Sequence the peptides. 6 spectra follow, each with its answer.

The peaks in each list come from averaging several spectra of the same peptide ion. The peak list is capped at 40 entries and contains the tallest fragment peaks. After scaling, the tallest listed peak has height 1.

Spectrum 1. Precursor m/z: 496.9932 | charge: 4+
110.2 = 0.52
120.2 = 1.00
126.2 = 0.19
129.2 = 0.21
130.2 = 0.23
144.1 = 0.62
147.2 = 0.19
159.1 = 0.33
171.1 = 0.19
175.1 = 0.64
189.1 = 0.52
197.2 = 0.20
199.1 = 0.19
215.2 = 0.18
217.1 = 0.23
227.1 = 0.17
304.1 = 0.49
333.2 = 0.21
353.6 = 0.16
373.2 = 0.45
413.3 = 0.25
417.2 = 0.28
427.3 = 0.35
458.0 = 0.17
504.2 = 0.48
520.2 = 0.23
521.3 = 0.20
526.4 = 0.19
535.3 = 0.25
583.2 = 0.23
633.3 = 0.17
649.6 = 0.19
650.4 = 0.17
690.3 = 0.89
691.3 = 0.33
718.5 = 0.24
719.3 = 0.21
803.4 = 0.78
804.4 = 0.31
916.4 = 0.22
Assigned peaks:
120.2 → imm. F
159.1 → imm. W
175.1 → y1+
189.1 → a2+
217.1 → b2+
304.1 → y2+
417.2 → y3+
504.2 → y4+
526.4 → b9-H2O++
535.3 → b9++
633.3 → y5+
690.3 → y6+
691.3 → y6+ 13C
718.5 → y13++
803.4 → y7+
804.4 → y7+ 13C
916.4 → y8+
Shortlist:
1) DTFWHSSAHILGESIER (0.99)
Monoisotopic mass: 1983.9439 Da
Explained intensity: 56%
Cleavages seen: 10 of 16
Order taken from the database: D1-T2, F3-W4, H5-H9

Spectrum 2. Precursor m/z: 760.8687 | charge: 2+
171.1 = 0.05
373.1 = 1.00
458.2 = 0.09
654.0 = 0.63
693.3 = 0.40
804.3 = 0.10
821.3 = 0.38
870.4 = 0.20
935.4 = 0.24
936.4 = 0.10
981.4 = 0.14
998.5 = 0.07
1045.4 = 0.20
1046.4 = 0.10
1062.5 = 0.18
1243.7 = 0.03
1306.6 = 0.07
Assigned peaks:
654.0 → y11++
804.3 → y7-NH3+
821.3 → y7+
1045.4 → y9-NH3+
1046.4 → y9-NH3+ 13C
1062.5 → y9+
1306.6 → y11+
Shortlist:
1) DVPFQIEPVDM[Oxidation]SK (0.90)
Monoisotopic mass: 1519.7228 Da
Explained intensity: 42%
Cleavages seen: 3 of 12
Order taken from the database: D1-V2, P3-F4, Q5-I6, E7-K13

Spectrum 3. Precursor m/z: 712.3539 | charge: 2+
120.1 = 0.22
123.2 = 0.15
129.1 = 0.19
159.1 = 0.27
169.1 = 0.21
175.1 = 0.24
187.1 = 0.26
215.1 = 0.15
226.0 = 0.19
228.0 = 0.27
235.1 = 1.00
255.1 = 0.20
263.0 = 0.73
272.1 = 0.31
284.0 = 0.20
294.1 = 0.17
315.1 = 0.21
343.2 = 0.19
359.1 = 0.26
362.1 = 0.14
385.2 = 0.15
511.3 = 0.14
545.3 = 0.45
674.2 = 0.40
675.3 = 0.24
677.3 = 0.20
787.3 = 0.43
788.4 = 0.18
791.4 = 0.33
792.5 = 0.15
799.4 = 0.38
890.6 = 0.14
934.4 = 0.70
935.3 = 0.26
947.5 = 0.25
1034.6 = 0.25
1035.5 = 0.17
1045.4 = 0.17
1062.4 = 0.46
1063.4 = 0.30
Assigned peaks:
120.1 → imm. F
159.1 → imm. W
175.1 → y1+
235.1 → a2+
255.1 → y2-NH3+
263.0 → b2+
272.1 → y2+
359.1 → y3+
362.1 → b3+
385.2 → y6-H2O++
545.3 → y4+
674.2 → y5+
787.3 → y6+
788.4 → y6+ 13C
934.4 → y7+
935.3 → y7+ 13C
1045.4 → y8-NH3+
1062.4 → y8+
1063.4 → y8+ 13C
Shortlist:
1) DFVQFIEWSPR (0.99)
Monoisotopic mass: 1422.6932 Da
Explained intensity: 61%
Cleavages seen: 9 of 10
Order taken from the database: D1-F2

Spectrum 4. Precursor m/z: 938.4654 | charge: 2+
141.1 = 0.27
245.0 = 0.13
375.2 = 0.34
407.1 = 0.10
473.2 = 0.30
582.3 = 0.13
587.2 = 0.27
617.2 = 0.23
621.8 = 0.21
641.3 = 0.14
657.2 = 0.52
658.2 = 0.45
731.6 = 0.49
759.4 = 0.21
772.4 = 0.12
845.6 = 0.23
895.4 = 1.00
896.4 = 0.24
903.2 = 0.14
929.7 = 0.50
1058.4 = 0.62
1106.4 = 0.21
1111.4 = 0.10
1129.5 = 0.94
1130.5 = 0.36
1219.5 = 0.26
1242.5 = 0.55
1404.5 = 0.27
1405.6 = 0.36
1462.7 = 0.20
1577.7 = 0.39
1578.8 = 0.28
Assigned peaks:
245.0 → y2-NH3+
375.2 → y3+
582.3 → y5-H2O+
617.2 → b6-NH3+
621.8 → y11++
657.2 → y6+
731.6 → y13++
895.4 → y8+
896.4 → y8+ 13C
903.2 → y16++
929.7 → parent-H2O++
1058.4 → y9+
1111.4 → y10-H2O+
1129.5 → y10+
1130.5 → y10+ 13C
1219.5 → b11+
1242.5 → y11+
1404.5 → b13+
1405.6 → y12+
1462.7 → y13+
1577.7 → y14+
1578.8 → y14+ 13C
Shortlist:
1) ANLN[Deamidated]GYLAYHTGQPLDK (0.90)
2) AN[Deamidated]LNGYLAYHTGQPLDK (0.05)
Monoisotopic mass: 1874.9163 Da
Explained intensity: 78%
Cleavages seen: 11 of 16
Order taken from the database: N2-L3, H10-T11, G12-Q13, L15-K17

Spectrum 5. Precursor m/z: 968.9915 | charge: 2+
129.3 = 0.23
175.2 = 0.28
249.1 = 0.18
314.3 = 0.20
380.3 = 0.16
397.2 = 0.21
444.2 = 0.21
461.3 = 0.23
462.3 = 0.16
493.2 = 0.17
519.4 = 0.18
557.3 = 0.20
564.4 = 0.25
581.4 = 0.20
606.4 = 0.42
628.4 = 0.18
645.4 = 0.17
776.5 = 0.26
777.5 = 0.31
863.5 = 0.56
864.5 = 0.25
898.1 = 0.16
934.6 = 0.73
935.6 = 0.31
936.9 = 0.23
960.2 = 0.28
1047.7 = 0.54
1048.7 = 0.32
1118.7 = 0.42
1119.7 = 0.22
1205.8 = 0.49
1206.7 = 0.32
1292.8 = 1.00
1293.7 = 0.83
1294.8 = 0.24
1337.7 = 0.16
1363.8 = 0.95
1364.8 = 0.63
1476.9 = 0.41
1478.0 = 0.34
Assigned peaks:
129.3 → b2+
175.2 → y1+
314.3 → b4+
444.2 → b5-NH3+
461.3 → b5+
462.3 → y4+
519.4 → y5+
557.3 → b6-NH3+
606.4 → y6+
628.4 → b7-NH3+
645.4 → b7+
776.5 → y8+
863.5 → y9+
864.5 → y9+ 13C
934.6 → y10+
935.6 → y10+ 13C
960.2 → parent-H2O++
1047.7 → y11+
1048.7 → y11+ 13C
1118.7 → y12+
1119.7 → y12+ 13C
1205.8 → y13+
1206.7 → y13+ 13C
1292.8 → y14+
1293.7 → y14+ 13C
1363.8 → y15+
1364.8 → y15+ 13C
1476.9 → y16+
1478.0 → y16+ 13C
Shortlist:
1) AGNAM[Oxidation]LASSALASGISGTSVR (0.99)
Monoisotopic mass: 1935.9684 Da
Explained intensity: 83%
Cleavages seen: 15 of 20
Order taken from the database: A1-G2, N3-A4, G14-I15, T18-V20

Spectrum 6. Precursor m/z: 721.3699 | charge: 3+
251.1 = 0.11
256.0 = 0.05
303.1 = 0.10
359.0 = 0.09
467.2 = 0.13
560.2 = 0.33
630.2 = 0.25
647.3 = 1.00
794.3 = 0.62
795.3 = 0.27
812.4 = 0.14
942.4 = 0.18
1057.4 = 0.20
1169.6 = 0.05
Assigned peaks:
303.1 → y2+
560.2 → y5+
630.2 → b7+
647.3 → y6+
794.3 → y7+
795.3 → y7+ 13C
812.4 → b9-H2O+
1169.6 → y10+
Shortlist:
1) AGALM[Oxidation]AVLSYLDFFSTGVQR (0.90)
Monoisotopic mass: 2161.0878 Da
Explained intensity: 78%
Cleavages seen: 6 of 19
Order taken from the database: A1-V7, L8-Y10, L11-F13, T16-V18, Q19-R20

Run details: Species of origin: Zea mays. The experiment used HCD for fragmentation. MS2 resolution: low (0.5 m/z tolerance).